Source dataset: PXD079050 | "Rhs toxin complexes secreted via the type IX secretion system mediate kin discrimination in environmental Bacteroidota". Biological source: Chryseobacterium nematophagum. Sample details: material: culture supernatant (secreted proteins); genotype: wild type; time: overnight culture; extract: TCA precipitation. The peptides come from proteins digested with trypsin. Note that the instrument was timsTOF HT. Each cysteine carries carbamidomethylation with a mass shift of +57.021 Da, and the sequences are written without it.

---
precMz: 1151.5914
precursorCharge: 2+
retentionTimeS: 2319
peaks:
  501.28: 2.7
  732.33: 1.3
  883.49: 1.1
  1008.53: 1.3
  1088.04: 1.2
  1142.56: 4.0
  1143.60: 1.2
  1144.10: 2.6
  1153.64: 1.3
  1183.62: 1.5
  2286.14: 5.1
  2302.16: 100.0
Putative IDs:
  CKVIDN[Deamidated]GFAIYHGPINQNLK | tentative
  CKVIDNGFAIYHGPINQNLK isolated at M+1 | speculative
Either deamidation, or the instrument picked a heavier isotope.
Neutral mass: 2301.168 Da
Fragment assignments (first sequence): 883.49: y8 | 1183.62: y10 | 501.28: b4 | 1142.56: precursor-H2O++ | 2302.16: precursor